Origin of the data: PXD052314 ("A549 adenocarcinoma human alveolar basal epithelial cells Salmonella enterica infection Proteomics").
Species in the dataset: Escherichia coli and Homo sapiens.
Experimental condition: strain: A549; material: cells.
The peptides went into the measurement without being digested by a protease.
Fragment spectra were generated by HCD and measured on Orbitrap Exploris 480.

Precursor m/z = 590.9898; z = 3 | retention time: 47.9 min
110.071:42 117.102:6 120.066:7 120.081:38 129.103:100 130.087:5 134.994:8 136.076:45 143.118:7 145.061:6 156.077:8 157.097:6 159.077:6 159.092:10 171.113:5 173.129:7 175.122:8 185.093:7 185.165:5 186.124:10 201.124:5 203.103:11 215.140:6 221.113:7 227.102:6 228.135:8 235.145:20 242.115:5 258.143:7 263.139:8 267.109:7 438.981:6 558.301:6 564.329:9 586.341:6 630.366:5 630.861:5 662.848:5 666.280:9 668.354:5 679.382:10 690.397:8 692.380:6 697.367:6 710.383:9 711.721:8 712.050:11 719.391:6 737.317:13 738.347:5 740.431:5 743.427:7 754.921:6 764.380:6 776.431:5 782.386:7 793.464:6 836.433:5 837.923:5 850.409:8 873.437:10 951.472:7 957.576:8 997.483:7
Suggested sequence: VYEHWVPREKILTT
How sure: secure
Other contenders: none
Molecular formula: C83H127N21O22
Monoisotopic mass: 1769.9465 Da
Mass error: +0.6 ppm
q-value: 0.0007
Protein: UDP-glucose 6-dehydrogenase (UGDH, O60701)
Location: 198-211
Species: Homo sapiens
Measured neutral mass: 1769.948 Da
Stretches of unproven order: H4-V6, P7-K10
Assignments:
110.071 42 imm. H
117.102 6 ?
120.066 7 y1
120.081 38 ?
129.103 100 ?
130.087 5 ?
134.994 8 ?
136.076 45 imm. Y
143.118 7 ?
145.061 6 ?
156.077 8 ?
157.097 6 ?
159.077 6 ?
159.092 10 imm. W
171.113 5 ?
173.129 7 ?
175.122 8 ?
185.093 7 ?
185.165 5 ?
186.124 10 ?
201.124 5 ?
203.103 11 y2-H2O
215.140 6 ?
221.113 7 y2
227.102 6 ?
228.135 8 ?
235.145 20 a2
242.115 5 ?
258.143 7 ?
263.139 8 b2
267.109 7 ?
438.981 6 ?
558.301 6 ?
564.329 9 ?
586.341 6 ?
630.366 5 ?
630.861 5 ?
662.848 5 b10++
666.280 9 ?
668.354 5 ?
679.382 10 ?
690.397 8 y11++
692.380 6 ?
697.367 6 ?
710.383 9 b11-H2O++
711.721 8 ?
712.050 11 ?
719.391 6 b11++
737.317 13 ?
738.347 5 ?
740.431 5 ?
743.427 7 ?
754.921 6 y12++
764.380 6 ?
776.431 5 ?
782.386 7 ?
793.464 6 ?
836.433 5 y13++
837.923 5 ?
850.409 8 ?
873.437 10 ?
951.472 7 ?
957.576 8 y8
997.483 7 ?